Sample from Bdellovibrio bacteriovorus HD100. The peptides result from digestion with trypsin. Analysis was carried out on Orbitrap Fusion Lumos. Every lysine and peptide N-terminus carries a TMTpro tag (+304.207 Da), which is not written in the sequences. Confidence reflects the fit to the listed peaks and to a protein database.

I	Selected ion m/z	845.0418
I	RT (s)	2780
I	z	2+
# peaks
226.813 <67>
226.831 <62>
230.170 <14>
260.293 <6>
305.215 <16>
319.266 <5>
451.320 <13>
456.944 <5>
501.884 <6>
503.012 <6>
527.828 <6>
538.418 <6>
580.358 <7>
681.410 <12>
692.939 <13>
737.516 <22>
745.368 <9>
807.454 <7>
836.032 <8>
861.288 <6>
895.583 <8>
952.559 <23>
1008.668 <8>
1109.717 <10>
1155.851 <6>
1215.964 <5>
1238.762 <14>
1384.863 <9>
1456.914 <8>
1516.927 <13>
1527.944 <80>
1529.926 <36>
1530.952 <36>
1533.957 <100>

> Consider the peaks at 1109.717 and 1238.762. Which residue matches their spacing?
The distance between the peaks is 129.045, which fits the residue mass of glutamate (E), 129.043.

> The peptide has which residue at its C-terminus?
Lysine, written K.

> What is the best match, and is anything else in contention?
KGTLTEK
ID confidence: 98%

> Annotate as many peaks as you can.
305.215 -> whole tag, 451.320 -> y1+, 580.358 -> y2+, 681.410 -> y3+, 737.516 -> b1+, 836.032 -> precursor-H2O++, 895.583 -> b3+, 952.559 -> y6+, 1008.668 -> b4+, 1109.717 -> b5+, 1238.762 -> b6+

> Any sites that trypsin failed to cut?
Missed after K1; count 1.

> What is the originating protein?
Uncharacterized protein (Bd0120, Q6MRG5), residues 74 to 80.

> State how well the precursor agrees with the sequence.
The theoretical value, m/z 845.0400, yields a relative error of +2.2 ppm.

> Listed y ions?
y1, y2, y3 and y6.